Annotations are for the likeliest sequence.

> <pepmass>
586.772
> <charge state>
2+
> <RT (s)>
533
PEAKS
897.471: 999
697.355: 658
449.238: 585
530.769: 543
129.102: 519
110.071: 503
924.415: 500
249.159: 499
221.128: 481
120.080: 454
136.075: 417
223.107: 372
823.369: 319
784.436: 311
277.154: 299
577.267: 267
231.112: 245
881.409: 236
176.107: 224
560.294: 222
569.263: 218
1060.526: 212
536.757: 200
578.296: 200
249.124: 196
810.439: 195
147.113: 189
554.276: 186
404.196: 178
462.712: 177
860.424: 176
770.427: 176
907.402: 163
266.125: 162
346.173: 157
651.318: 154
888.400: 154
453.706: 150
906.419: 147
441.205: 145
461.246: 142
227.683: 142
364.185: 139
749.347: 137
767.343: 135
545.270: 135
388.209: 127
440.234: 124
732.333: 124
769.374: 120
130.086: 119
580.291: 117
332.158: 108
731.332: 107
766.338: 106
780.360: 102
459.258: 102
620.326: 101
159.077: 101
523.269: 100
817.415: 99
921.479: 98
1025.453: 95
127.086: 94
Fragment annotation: y4 580.291 | y5 651.318 | y6 766.338 | y7 823.369 | y8 924.415 | y8(2+) 462.712 | y9 1025.453 | b2 249.124 | y8-CH4SO 860.424 | y8-H2O 906.419 | y8-NH3 907.402 | y8-H2O(2+) 453.706 | b2-H2O 231.112 | b3-H2O 332.158 | a2 221.128 | F immonium 120.080
Sequences that fit:
* FTTGDAM[Oxidation]SK[Carbamyl]R - 90%
PTMs: oxidation on M7 and carbamylation on K9
Formula: C47H77N15O18S
Monoisotopic mass: 1171.5292 Da
Bonds covered: 6 of 9
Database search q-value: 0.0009
Source protein: Coactosin-like protein (COTL1, Q14019)
Position in protein: 64-73
Protein's organism: Homo sapiens
Precursor neutral mass: 1171.529 Da

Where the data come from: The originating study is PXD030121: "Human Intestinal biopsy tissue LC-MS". The sample comes from Homo sapiens. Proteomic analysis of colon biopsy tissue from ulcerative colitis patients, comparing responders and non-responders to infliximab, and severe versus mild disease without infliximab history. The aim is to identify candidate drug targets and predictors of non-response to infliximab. Experimental condition: material: colon biopsy tissue; clinical group: severe ulcerative colitis; treatment: none (no infliximab history). Protein digestion was performed with trypsin. Mass spectrometer Orbitrap Exploris 480, fragmentation HCD.